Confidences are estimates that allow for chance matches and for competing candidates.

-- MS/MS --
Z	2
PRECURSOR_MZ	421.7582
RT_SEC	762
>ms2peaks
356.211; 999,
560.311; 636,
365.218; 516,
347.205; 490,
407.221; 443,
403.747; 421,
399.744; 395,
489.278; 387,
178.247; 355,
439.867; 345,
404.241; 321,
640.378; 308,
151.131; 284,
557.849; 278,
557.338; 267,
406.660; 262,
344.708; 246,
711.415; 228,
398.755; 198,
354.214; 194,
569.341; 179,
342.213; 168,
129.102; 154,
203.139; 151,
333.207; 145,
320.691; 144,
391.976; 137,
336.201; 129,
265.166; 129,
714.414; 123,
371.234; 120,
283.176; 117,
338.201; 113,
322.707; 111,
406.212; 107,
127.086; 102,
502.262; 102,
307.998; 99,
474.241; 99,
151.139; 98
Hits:
1. GPKKGTAAL [0.80]
Measured neutral mass: 841.502 Da
Peak identities: 127.086 is a2, 203.139 is y2, 265.166 is b3-18, 283.176 is b3, 320.691 is b7^2, 347.205 is b8-18^2, 356.211 is b8^2, 569.341 is b6, 640.378 is b7, 711.415 is b8

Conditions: Organism: Homo sapiens. Recorded for this sample: material: CD34-enriched hematopoietic progenitor cells from mobilized blood; clinical group: benign (no hematological malignancy); extract: HLA class I peptides (W6/32 immunoaffinity); method: nano-LC-MS/MS, Orbitrap Fusion Lumos, CID, positive. Digestion protocol: none (no protease). Precursors were fragmented using CID.